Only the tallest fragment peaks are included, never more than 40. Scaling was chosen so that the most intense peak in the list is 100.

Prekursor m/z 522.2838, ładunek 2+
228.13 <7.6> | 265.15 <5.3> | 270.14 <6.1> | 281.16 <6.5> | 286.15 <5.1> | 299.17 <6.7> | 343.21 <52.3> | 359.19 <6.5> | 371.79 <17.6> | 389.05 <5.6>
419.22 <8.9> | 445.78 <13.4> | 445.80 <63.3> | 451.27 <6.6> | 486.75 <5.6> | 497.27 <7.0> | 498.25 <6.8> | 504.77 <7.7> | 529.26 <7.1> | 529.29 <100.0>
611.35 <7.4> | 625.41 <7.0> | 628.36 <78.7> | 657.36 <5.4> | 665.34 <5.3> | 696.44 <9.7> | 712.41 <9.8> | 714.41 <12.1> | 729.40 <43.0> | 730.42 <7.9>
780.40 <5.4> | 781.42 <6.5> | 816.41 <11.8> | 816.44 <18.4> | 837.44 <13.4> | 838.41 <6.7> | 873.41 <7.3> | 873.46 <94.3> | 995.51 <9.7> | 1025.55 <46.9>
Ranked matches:
- GLGSTVWPAR - 99%
PTMs: none; Monoisotopic mass: 1042.5560 Da; Error: -2.8 ppm; Bonds covered: 6 of 9; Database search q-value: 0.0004; Protein: Dihydrofolate synthase/folylpolyglutamate synthase (CCNA_03655, A0A0H3CDY1); Residues: 282-291
Assignments: 343.21 [y3], 529.29 [y4], 628.36 [y5], 729.40 [y6], 816.44 [y7], 873.46 [y8], 228.13 [b3], 497.27 [b6-H2O], 780.40 [b8-H2O], 286.15 [VW internal]

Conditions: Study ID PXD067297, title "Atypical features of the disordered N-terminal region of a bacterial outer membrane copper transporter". Species: Caulobacter vibrioides NA1000. Sample conditions: strain: NA1000; medium: PYE. Enzyme used for proteolysis: trypsin. Analysis was carried out on timsTOF Pro.